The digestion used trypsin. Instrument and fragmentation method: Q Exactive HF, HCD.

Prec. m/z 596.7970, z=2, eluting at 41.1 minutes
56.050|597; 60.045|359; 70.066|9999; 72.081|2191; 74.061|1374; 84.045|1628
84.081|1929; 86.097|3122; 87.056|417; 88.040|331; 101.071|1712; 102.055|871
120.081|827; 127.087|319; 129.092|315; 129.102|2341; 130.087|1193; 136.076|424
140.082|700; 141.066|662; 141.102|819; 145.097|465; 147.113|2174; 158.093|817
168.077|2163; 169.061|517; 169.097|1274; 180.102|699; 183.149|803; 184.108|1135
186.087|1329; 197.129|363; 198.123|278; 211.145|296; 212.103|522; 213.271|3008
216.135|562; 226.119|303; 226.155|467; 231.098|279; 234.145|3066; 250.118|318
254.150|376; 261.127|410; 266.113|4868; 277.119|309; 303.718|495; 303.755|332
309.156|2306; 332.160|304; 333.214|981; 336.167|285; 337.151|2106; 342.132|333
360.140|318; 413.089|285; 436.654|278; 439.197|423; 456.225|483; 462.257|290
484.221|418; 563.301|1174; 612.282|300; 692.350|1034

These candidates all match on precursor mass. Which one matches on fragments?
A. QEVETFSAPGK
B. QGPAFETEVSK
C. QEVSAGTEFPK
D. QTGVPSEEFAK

(B)

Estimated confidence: firm
Matched peaks:
y1+ +K	147.113
y2+ +S	234.145
y3+ +V	333.214
y4+ +E	462.257
y5+ +T	563.301
y6+ +E	692.350
b2+ +QG	186.087
y1-H2O+	129.102
y1-NH3+	130.087
y2-H2O+	216.135
b2-H2O+	168.077
b2-NH3+	169.061
b3-NH3+	266.113
b4-H2O+	336.167
b4-NH3+	337.151
b5-NH3+	484.221
b6-H2O+	612.282
a1+	101.071
a2+	158.093
internal-PA-CO	141.102
internal-PA	169.097
internal-GPA	226.119
internal-ET	231.098
internal-FE	277.119
internal-ETE-H2O	342.132
internal-ETE	360.140
immonium S	60.045
immonium P	70.066
immonium V	72.081
immonium T	74.061
immonium E-H2O	84.045
immonium K-NH3	84.081
immonium E	102.055
immonium F	120.081